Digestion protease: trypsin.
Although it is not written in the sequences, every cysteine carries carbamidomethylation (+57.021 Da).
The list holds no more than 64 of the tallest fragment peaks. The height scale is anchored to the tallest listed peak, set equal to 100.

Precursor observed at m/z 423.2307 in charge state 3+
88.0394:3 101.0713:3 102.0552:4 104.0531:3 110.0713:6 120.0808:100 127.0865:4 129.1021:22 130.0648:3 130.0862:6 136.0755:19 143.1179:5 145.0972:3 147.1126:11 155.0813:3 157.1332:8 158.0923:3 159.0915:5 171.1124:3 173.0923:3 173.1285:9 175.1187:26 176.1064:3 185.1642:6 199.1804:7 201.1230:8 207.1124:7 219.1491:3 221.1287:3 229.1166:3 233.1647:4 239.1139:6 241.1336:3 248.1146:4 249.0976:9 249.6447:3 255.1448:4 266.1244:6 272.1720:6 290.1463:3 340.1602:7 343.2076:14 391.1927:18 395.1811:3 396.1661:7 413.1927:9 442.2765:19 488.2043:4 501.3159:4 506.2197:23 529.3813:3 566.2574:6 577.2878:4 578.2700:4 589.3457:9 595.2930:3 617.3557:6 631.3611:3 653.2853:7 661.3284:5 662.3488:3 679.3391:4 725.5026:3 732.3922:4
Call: THTPELFVAPR
Confidence: 0.99
Next best: none found
Modified residues: none
Formula: C58H90N16O16
Precursor error: -1.4 ppm
Intensity explained: 44%
Residues whose order the peaks leave open: T1-H2, P4-E5
Fragment matches: 102.06 -> immonium E | 110.07 -> immonium H | 120.08 -> immonium F | 143.12 -> internal-VA-CO | 158.09 -> y1-NH3 | 171.11 -> internal-VA | 175.12 -> y1 | 239.11 -> b2 | 255.14 -> y2-NH3 | 272.17 -> y2 | 340.16 -> b3 | 343.21 -> y3 | 442.28 -> y4 | 566.26 -> b5 | 589.35 -> y5 | 661.33 -> b6-H2O | 679.34 -> b6